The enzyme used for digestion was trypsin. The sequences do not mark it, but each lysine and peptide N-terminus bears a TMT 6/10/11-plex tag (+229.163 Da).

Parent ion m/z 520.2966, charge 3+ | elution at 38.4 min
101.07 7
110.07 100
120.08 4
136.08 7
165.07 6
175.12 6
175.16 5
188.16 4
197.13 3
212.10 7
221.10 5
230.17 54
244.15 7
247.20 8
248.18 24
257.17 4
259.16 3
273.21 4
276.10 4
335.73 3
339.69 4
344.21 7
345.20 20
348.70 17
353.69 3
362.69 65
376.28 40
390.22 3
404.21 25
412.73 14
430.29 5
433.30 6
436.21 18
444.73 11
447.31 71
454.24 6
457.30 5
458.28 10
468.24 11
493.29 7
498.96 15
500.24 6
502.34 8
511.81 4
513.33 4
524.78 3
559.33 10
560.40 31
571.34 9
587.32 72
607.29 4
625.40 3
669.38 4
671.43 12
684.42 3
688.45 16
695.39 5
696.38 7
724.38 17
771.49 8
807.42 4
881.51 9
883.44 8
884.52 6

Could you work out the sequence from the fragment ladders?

In neutral form, the 3+ precursor at m/z 520.2966 has a mass of 1557.868 Da.

For the y series, read from the C-terminus and start from water plus a proton (19.018):
y1 376.28: +357.26 = K(+229.16)
y2 447.31: +71.03 = A
y3 560.40: +113.09 = L/I
y4 688.45: +128.05 = Q
What is left from the last y ion to MH+: 870.43 = residues not identified by this step

The b ions, taken from the N-terminus, build up from a proton (1.007):
b1 345.20: +344.19 = D with the terminal +229.16
b2 458.28: +113.08 = L/I
b3 587.32: +129.04 = E
b4 724.38: +137.06 = H

Given the precursor mass, the b ion at 724.38 and the y ion at 688.45 break bonds that are 147.05 apart: M(+15.99)

Match = DIEHM[Oxidation]QIAK, mass (calc.) = 1557.859 Da. Caveat: nothing in these steps tells L from I.

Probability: 99%
Peak assignments:
| m/z | ion |
|---|---|
| 101.07 | imm(Q) |
| 110.07 | imm(H) |
| 230.17 | intact tag |
| 276.10 | int(M[Oxidation]Q) |
| 345.20 | b1 |
| 353.69 | b4-H2O^2+ |
| 362.69 | b4^2+ |
| 376.28 | y1 |
| 430.29 | a2 |
| 436.21 | b5^2+ |
| 447.31 | y2 |
| 458.28 | b2 |
| 498.96 | precursor-CH4SO^3+ |
| 500.24 | b6^2+ |
| 559.33 | a3 |
| 560.40 | y3 |
| 587.32 | b3 |
| 671.43 | y4-NH3 |
| 688.45 | y4 |
| 696.38 | a4 |
| 724.38 | b4 |
| 771.49 | y5-CH4SO |
| 807.42 | b5-CH4SO |